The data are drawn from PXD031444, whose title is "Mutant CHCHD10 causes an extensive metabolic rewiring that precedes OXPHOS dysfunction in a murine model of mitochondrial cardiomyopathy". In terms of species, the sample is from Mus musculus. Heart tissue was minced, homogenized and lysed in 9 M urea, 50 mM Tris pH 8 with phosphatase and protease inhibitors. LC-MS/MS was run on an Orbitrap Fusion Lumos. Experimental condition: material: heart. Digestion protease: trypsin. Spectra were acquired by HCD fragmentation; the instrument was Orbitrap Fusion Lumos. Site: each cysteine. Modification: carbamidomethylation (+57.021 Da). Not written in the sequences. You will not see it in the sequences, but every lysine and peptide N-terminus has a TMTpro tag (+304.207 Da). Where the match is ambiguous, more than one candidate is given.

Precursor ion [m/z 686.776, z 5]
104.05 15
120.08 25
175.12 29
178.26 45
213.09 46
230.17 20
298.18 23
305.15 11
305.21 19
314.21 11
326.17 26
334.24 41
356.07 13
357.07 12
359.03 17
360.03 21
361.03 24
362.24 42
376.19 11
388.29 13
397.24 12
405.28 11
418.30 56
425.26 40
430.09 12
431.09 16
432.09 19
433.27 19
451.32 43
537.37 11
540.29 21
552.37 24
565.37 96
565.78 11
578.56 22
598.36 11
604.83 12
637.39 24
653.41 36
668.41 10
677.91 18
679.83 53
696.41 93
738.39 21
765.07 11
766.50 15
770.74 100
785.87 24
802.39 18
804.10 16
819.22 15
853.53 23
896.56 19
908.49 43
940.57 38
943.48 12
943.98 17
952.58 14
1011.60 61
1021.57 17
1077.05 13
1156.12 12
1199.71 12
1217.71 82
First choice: LFMPN(deam)LVPPKIPDGERVDFDDIHR - very high
PTMs: deamidation on N5
Molecular formula: C144[13C]14H247N35[15N]4O43S
Calculated mass: 3428.8412 Da
Matched intensity: 45%
Cleavages seen: 13 of 23
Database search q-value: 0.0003
Organism: Mus musculus
Neutral mass: 3428.844 Da
Stretches of unproven order: P4-N5, P9-I11, P12-D13, G14-D18, F19-D20, I22-H23
Fragment matches: 104.05 [immonium M], 120.08 [immonium F], 175.12 [y1], 213.09 [internal PN(deam)], 305.21 [intact tag], 326.17 [internal PN(deam)L], 418.30 [b1], 425.26 [y3], 537.37 [a2], 540.29 [y4], 565.37 [b2], 668.41 [a3], 679.83 [y11^2], 696.41 [b3], 738.39 [y16^3], 770.74 [y17^3], 785.87 [y13^2], 802.39 [y6], 908.49 [b5], 952.58 [internal PPKIPD], 1021.57 [b6]